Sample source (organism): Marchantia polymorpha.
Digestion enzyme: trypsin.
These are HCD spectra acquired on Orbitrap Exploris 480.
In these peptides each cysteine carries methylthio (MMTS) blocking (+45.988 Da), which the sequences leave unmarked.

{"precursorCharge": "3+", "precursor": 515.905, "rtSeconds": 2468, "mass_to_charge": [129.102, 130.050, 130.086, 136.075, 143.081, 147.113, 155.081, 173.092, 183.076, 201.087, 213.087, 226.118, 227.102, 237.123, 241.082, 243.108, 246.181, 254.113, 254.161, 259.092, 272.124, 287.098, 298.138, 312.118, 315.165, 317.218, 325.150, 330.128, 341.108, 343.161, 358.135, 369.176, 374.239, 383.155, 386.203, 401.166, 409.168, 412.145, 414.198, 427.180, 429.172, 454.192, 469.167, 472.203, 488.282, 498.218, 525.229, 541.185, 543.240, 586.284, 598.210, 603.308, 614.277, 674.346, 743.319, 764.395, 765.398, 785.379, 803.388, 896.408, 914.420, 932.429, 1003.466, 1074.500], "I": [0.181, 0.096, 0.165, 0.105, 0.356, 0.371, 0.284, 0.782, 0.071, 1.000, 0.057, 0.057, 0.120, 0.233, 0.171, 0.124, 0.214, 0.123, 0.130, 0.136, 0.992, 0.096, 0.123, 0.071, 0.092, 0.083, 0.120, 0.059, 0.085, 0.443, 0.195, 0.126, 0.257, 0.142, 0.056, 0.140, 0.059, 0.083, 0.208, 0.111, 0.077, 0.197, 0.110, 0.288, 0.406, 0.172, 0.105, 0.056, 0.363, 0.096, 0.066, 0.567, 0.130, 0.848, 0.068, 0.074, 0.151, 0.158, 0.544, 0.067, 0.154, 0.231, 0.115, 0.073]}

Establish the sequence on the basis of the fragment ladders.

With a charge of 3+, the precursor at m/z 515.905 amounts to 1544.693 Da as a neutral molecule.

y ions read from the C-terminal end; the starting point is water plus a proton (19.018):
y1 147.113: +128.095 = K
y2 246.181: +99.068 = V
y3 317.218: +71.037 = A
y4 374.239: +57.021 = G
y5 488.282: +114.043 = N
y6 603.308: +115.026 = D
y7 674.346: +71.038 = A
y8 803.388: +129.042 = E
y9 932.429: +129.041 = E
y10 1003.466: +71.037 = A
y11 1074.500: +71.034 = A
Gap from the last y ion to MH+: 471.20 = a gap (residues unknown)

From a start of one proton (1.007), the b ions read from the N-terminal end:
b2 201.087: +200.080 = tentatively A + E, order unknown
b3 272.124: +71.037 = A
b4 343.161: +71.037 = A
b5 472.203: +129.042 = E
b6 543.240: +71.037 = A
b7 614.277: +71.037 = A
b8 743.319: +129.042 = E

The steps fix [200.080]AAEAAEEADNGAVK, where a mass stands for residues that they leave open.

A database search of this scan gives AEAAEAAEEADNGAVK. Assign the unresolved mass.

200.080 Da is AE, whose residues add up to 200.080.
Peptide mass: 1544.695 Da (calculated).

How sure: 99%
Peaks accounted for: y1 (147.113), y2 (246.181), y3 (317.218), y4 (374.239), y5 (488.282), y6 (603.308), y7 (674.346), y8 (803.388), y9 (932.429), y10 (1003.466), y11 (1074.500), b2 (201.087), b3 (272.124), b4 (343.161), b5 (472.203), b6 (543.240), b7 (614.277), b8 (743.319), y1-H2O (129.102), y1-NH3 (130.086), y6-NH3 (586.284), y8-H2O (785.379), y9-H2O (914.420), b2-H2O (183.076), b3-H2O (254.113), b4-H2O (325.150), b5-H2O (454.192), b6-H2O (525.229), a2 (173.092), a4 (315.165), internal-AA (143.081), internal-EE-H2O (241.082), internal-NGA (243.108), internal-EE (259.092), internal-DNG (287.098), internal-AEE-H2O (312.118), internal-AEE (330.128), internal-ADNG (358.135), internal-EAAE (401.166)